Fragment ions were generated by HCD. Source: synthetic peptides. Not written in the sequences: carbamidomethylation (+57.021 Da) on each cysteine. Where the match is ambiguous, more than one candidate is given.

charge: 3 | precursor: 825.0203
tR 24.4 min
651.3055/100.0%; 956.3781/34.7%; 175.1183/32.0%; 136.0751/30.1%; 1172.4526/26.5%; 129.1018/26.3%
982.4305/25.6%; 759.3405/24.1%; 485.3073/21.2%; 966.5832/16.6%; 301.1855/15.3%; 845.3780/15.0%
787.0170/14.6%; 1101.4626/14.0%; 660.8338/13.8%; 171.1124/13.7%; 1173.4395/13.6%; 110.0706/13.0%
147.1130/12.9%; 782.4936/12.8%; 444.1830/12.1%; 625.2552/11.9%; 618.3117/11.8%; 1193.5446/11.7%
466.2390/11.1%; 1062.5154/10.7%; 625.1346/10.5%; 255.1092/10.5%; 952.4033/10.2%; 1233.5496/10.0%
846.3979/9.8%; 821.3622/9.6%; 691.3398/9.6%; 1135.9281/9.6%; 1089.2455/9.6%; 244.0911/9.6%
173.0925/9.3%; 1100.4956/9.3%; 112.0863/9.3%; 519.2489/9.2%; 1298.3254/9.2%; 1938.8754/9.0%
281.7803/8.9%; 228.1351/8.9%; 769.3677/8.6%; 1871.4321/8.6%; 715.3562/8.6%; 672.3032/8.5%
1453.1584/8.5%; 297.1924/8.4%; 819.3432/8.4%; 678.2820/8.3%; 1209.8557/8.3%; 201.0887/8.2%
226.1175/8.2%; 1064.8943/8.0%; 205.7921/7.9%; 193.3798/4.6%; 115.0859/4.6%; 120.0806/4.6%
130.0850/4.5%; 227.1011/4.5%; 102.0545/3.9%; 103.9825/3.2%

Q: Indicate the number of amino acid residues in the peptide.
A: It contains 19 residues.

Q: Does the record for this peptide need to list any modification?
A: No, nothing to report.

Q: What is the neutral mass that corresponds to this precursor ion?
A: The calculation (m/z − 1.00728) × 3 returns 2472.039 Da.

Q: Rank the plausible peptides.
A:
1) DRGDAYYDTDYRHSYEYQR 0.99

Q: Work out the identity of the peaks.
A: 175.1183 y_1; 466.2390 y_3; 845.3780 y_6; 982.4305 y_7; 651.3055 y_9^2; 759.3405 y_11^2; 1101.4626 y_17^2; 444.1830 b_4; 678.2820 b_6; 956.3781 b_8; 1172.4526 b_10; 255.1092 b_2-NH3; 819.3432 prec-NH3^3; 244.0911 int. GDA; 102.0545 Imm-E; 110.0706 Imm-H; 112.0863 Imm-R-NH3; 136.0751 Imm-Y

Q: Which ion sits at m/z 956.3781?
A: m/z 956.3781: b_8, the first 8 residues (DRGDAYYD), charge 1+.

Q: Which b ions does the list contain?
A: b4, b6, b8 and b10.

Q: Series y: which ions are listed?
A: y1, y3, y6, y7, y9, y11 and y17.

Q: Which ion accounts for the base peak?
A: m/z 651.3055 is assigned as y_9^2, that is, the last 9 residues (YRHSYEYQR), charge 2+.